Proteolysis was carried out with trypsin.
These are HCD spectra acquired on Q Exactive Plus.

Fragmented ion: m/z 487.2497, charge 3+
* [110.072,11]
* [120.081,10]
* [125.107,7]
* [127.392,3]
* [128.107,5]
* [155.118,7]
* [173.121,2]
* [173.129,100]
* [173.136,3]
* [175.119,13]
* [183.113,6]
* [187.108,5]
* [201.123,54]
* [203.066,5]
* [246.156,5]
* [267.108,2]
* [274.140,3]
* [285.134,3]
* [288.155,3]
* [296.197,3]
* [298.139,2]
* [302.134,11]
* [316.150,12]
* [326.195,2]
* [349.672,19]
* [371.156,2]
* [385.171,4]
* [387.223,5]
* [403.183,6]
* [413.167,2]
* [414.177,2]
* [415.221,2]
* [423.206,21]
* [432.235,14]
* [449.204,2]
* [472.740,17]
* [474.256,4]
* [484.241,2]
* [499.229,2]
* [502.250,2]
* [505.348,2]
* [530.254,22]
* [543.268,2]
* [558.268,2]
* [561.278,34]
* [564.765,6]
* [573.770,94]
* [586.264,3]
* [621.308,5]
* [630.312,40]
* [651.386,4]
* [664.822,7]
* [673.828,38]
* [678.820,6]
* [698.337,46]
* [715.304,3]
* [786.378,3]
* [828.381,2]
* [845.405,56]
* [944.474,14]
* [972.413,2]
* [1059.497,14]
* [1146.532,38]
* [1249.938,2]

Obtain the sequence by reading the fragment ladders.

The precursor, m/z 487.2497 with charge state 3+, has neutral mass 1458.727 Da.

Start at 19.018 (water plus a proton) and follow the y series from the C-terminus:
y1 175.119: +156.101 = R
y2 246.156: +71.037 = A
y3 432.235: +186.079 = W
y4 561.278: +129.043 = E
y5 698.337: +137.059 = H
y6 845.405: +147.068 = F
y7 944.474: +99.069 = V
y8 1059.497: +115.023 = D
y9 1146.532: +87.035 = S
Subtract the last y ion from the whole peptide (MH+): 313.20 = an unassigned stretch

From these steps alone: {313.20}SDVFHEWAR.

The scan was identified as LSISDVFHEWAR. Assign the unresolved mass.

313.20 = LSI (calculated 313.200)
Whole peptide: calculated 1458.726 Da, measured 1458.727.

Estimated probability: 99%
Peak assignments: 110.07 = imm. H; 120.08 = imm. F; 173.13 = a_2; 175.12 = y_1; 183.11 = b_2-H2O; 201.12 = b_2; 203.07 = SD internal; 246.16 = y_2; 267.11 = HE internal; 285.13 = FH internal; 288.16 = SIS internal; 296.20 = b_3-H2O; 298.14 = ISD-H2O internal; 302.13 = SDV internal; 316.15 = ISD internal; 349.67 = y_5 2+; 403.18 = SISD internal; 414.18 = FHE internal; 415.22 = ISDV internal; 423.21 = y_6 2+; 432.24 = y_3; 449.20 = SDVF internal; 472.74 = y_7 2+; 499.23 = DVFH internal; 530.25 = y_8 2+; 543.27 = y_4-H2O; 561.28 = y_4; 564.77 = y_9-H2O 2+; 573.77 = y_9 2+; 621.31 = y_10-H2O 2+; 630.31 = y_10 2+; 664.82 = y_11-H2O 2+; 673.83 = y_11 2+; 698.34 = y_5; 828.38 = y_6-NH3; 845.41 = y_6; 944.47 = y_7; 1059.50 = y_8; 1146.53 = y_9